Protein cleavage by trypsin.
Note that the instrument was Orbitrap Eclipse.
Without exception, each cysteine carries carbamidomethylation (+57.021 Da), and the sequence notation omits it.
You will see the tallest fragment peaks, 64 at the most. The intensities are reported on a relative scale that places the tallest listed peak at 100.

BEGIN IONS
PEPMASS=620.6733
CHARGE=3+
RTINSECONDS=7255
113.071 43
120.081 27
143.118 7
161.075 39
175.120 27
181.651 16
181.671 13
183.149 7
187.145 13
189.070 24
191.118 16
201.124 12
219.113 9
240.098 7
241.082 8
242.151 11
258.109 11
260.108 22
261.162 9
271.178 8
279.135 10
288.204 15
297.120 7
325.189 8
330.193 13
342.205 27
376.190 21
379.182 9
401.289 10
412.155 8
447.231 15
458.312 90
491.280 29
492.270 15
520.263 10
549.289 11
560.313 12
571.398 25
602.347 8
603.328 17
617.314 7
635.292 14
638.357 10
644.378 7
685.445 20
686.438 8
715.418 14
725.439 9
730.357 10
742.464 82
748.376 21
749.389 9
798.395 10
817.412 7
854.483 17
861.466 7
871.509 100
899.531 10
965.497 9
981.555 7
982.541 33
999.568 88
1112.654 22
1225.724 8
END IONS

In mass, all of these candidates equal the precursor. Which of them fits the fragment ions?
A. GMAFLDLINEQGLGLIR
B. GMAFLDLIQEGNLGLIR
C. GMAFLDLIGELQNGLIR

B - GMAFLDLIQEGNLGLIR.

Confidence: near certain
Ions assigned:
ion	m/z
y8	871.509
y4	458.312
y9	999.568
y7	742.464
a2	161.075
y9-NH3	982.541
y9-H2O++	491.280
internal LDL	342.205
y1	175.120
Imm-F	120.081
y5	571.398
b2	189.070
b3	260.108
y10	1112.654
internal FLD	376.190
b7	748.376
y6	685.445
y8-NH3	854.483
internal AF-CO	191.118
a5	492.270
internal AFLD	447.231
y2	288.204
b6	635.292
internal IQ	242.151
internal QE	258.109
b7-H2O	730.357
b5	520.263
y3	401.289
internal FL	261.162
internal AF	219.113
y7-NH3	725.439
y2-NH3	271.178
y11	1225.724
internal QE-H2O	240.098
b8	861.466
y9-H2O	981.555